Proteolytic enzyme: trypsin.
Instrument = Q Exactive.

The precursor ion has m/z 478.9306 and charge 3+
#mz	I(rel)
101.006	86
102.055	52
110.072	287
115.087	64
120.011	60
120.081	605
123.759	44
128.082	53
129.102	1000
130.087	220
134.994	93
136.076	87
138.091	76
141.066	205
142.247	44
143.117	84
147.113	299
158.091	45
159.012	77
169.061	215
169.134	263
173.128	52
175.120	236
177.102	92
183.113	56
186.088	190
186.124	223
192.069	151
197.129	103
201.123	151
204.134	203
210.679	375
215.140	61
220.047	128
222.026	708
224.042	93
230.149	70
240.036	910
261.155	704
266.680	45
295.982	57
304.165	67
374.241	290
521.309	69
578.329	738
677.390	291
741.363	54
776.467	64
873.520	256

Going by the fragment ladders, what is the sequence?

Taking the precursor at m/z 478.9306 with its charge of 3+, we get a neutral mass of 1433.770 Da.

Starting from water plus a proton (19.018), the y series reads from the C-terminus:
y1 147.113: +128.095 = K
y2 204.134: +57.021 = G
y3 261.155: +57.021 = G
y4 374.241: +113.086 = L/I
y5 521.309: +147.068 = F
y6 578.329: +57.020 = G
y7 677.390: +99.061 = V
y8 776.467: +99.077 = V
y9 873.520: +97.053 = P
Last y -> MH+ (whole peptide): 561.26 = a stretch of undetermined residues

That gives (561.26 Da)PVVGFLGGK; these steps do not settle the rest. L = Leu or Ile.

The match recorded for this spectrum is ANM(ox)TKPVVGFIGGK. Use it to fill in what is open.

ANM(ox)TK accounts for the 561.26 gap (calc. 561.258).
Whole peptide: calculated 1433.770 Da, measured 1433.770.

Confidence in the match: very high
Identified fragments:
y1-H2O 129.102
y6 578.329
y3 261.155
F immonium 120.081
y1 147.113
y7 677.390
y4 374.241
internal PV-CO 169.134
y9 873.520
y2-H2O 186.124
y1-NH3 130.087
b2-NH3 169.061
y2 204.134
b2 186.088
internal PV 197.129
internal TK 230.149
y5 521.309
internal VGF 304.165
y8 776.467
b7-NH3 741.363
a2 158.091